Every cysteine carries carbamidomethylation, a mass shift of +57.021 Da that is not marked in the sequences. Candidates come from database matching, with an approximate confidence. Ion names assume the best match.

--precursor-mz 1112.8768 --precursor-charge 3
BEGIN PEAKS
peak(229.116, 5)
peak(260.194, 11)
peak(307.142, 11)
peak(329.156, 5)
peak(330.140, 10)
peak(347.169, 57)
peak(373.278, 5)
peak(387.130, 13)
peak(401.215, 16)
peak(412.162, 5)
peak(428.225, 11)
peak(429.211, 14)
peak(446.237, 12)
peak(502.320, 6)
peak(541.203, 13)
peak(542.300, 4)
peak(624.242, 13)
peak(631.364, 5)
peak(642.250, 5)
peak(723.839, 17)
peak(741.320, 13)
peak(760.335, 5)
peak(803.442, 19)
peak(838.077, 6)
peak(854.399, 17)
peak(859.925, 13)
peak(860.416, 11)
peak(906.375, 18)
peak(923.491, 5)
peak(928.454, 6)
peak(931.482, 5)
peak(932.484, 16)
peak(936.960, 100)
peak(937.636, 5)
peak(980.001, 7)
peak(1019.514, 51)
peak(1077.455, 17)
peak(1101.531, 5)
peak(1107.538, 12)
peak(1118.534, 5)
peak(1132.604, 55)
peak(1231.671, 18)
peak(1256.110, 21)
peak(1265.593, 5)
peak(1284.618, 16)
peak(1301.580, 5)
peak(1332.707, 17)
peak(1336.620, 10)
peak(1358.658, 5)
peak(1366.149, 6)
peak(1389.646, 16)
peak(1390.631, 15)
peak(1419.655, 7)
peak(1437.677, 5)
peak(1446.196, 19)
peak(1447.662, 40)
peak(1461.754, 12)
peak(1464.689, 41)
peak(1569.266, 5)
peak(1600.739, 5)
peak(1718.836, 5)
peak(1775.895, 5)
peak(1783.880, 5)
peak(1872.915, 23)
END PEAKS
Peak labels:
- y2+, 260.194
- y3+, 373.278
- y4+, 502.320
- y5+, 631.364
- y7+, 803.442
- y8+, 932.484
- y9+, 1019.514
- y10+, 1132.604
- y11+, 1231.671
- y12+, 1332.707
- y13+, 1461.754
- y15+, 1718.836
- y15++, 859.925
- y17+, 1872.915
- y17++, 936.960
- y25++, 1389.646
- y26++, 1446.196
- y28++, 1569.266
- b3+, 347.169
- b4+, 446.237
- b12+, 1336.620
- b13+, 1464.689
- y17-NH3++, 928.454
- y23-H2O++, 1301.580
- y26-NH3++, 1437.677
- b3-H2O+, 329.156
- b3-NH3+, 330.140
- b4-H2O+, 428.225
- b4-NH3+, 429.211
- b5-NH3+, 542.300
- b10-NH3+, 1101.531
- b13-NH3+, 1447.662
- b13-H2O++, 723.839
- b15-H2O+, 1600.739
- internal PCE, 387.130
- internal PGPC, 412.162
- internal PGPCE, 541.203
- internal PGPCET, 642.250
Assignment: QAFVLGTYTHSMQPGPCETVISETAEELIK
Assignment confidence: almost certain
Mods: only the fixed ones
Precursor error: +1.0 ppm
Bonds covered: 18 of 29
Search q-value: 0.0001
Protein: Profilin (TRIADDRAFT_51402, B3RIX2)
Position in protein: 96-125

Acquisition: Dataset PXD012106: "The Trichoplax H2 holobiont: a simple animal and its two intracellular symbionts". The sample derives from Trichoplax sp. H2. Sample conditions: material: whole animals. Peptides were produced with trypsin as the protease. The measurements used Q Exactive as the mass spectrometer and HCD for fragmentation.